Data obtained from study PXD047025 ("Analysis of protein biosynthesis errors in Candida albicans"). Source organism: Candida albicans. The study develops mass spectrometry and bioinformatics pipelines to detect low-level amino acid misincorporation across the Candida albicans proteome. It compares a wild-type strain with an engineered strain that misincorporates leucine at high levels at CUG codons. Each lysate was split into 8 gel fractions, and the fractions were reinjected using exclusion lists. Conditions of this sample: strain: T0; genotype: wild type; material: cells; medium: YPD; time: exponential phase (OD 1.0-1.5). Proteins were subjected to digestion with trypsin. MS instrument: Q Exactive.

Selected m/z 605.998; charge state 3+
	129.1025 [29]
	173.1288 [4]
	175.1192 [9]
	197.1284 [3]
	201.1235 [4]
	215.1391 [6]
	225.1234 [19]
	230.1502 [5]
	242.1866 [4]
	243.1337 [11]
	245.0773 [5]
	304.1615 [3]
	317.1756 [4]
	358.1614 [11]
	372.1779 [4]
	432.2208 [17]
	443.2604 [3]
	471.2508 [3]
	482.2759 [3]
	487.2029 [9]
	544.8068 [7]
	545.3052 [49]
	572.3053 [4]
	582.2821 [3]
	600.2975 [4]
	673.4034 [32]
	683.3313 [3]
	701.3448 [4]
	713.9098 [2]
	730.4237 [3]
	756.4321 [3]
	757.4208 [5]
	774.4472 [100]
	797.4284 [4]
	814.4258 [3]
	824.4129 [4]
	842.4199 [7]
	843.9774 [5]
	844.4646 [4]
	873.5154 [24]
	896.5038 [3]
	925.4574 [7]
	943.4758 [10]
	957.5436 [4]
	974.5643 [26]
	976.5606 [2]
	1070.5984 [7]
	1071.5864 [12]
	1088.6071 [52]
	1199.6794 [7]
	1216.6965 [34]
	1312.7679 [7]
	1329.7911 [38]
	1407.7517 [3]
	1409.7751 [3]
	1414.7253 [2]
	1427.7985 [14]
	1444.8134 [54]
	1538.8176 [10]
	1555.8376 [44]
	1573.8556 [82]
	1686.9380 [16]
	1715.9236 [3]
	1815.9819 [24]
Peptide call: (+42.01)-SIEDLKNTVTKLQER
Assignment confidence: 99%
Modified residues: acetylation on the N-terminus; Molecular formula: C77H134N22O28; Theoretical neutral mass: 1814.9738 Da; Intensity explained: 90%; Backbone bonds with an ion: 14 of 14; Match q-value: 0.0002; Organism: Candida albicans; Observed mass: 1814.972 Da; Order not shown by the fragments: none
Peak annotations: 173.1288 = internal TV-CO; 175.1192 = y1; 201.1235 = internal TV; 215.1391 = a2; 225.1234 = b2-H2O; 230.1502 = internal TK; 242.1866 = internal LK; 243.1337 = b2; 245.0773 = internal ED; 304.1615 = y2; 358.1614 = internal IED; 372.1779 = b3; 432.2208 = y3; 443.2604 = internal KNTV; 482.2759 = y12^3; 487.2029 = b4; 544.8068 = y9^2; 545.3052 = y4; 582.2821 = b5-H2O; 673.4034 = y5; 713.9098 = y12-H2O^2; 756.4321 = y6-H2O; 757.4208 = y6-NH3; 774.4472 = y6; 814.4258 = a7; 824.4129 = b7-H2O; 842.4199 = b7; 843.9774 = y14^2; 873.5154 = y7; 925.4574 = b8-H2O; 943.4758 = b8; 957.5436 = y8-NH3; 974.5643 = y8; 1070.5984 = y9-H2O; 1071.5864 = y9-NH3; 1088.6071 = y9; 1199.6794 = y10-NH3; 1216.6965 = y10; 1312.7679 = y11-NH3; 1329.7911 = y11; 1427.7985 = y12-NH3; 1444.8134 = y12; 1555.8376 = y13-H2O; 1573.8556 = y13; 1686.9380 = y14; 1815.9819 = parent